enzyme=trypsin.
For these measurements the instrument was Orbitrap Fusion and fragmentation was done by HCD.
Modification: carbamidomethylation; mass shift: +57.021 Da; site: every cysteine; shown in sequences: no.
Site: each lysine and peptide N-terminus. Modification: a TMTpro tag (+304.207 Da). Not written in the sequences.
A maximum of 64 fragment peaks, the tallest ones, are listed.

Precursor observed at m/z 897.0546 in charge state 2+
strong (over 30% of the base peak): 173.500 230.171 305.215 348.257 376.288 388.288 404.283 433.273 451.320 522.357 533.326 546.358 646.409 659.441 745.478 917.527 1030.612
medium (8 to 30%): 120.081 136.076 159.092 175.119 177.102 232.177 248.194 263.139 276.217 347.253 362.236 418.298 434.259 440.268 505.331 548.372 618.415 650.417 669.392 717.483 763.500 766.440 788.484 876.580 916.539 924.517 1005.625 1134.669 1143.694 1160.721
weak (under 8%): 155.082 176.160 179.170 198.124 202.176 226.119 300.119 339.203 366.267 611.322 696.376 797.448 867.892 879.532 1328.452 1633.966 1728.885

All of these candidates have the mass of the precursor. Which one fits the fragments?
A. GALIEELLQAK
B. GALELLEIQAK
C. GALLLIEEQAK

GALIEELLQAK, candidate A. Ion matches (b and y): 15 for A, 11 for B and 9 for C.

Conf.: 99%
Matched peaks: y1 = 451.320, whole tag = 305.215, y2 = 522.357, b6 = 917.527, b3 = 546.358, b2 = 433.273, b4 = 659.441, b7 = 1030.612, b5 = 788.484, y4 = 763.500, y3 = 650.417, b8 = 1143.694, b1 = 362.236, y6 = 1005.625, y5 = 876.580, y7 = 1134.669, y2-17 = 505.331